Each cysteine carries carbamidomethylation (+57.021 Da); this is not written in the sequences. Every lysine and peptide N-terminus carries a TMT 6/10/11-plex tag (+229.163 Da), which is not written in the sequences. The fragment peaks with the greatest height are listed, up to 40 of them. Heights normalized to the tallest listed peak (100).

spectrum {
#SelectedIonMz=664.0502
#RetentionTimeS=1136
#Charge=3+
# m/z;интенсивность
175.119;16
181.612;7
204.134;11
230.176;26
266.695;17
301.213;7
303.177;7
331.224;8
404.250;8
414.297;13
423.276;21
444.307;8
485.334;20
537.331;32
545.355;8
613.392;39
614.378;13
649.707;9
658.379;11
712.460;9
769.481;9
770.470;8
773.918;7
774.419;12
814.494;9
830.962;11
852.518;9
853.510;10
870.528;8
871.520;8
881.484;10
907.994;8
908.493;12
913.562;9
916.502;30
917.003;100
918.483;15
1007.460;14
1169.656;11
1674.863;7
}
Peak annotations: 537.331: y7^2; 423.276: y5^2; 266.695: y2^2; 175.119: y1; 908.493: b12^2; 774.419: y11^2 13C; 658.379: parent-17^3; 444.307: b2; 331.224: b1; 545.355: b3; 773.918: y11^2
Ranking:
- TLTQEDVEALEKR (99%)
Mods: only the fixed ones
Monoisotopic mass: 1989.1148 Da
Precursor error: +7.0 ppm
Share of listed intensity explained: 25%
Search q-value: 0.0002
From protein: Threonine--tRNA ligase (thrS, Q8XE27)
Measured neutral mass: 1989.129 Da

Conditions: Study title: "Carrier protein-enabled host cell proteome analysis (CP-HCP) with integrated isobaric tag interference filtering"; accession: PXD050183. Derived from Escherichia coli. The protein sample was treated with trypsin for digestion. Note that the data were acquired on Orbitrap Fusion with HCD fragmentation.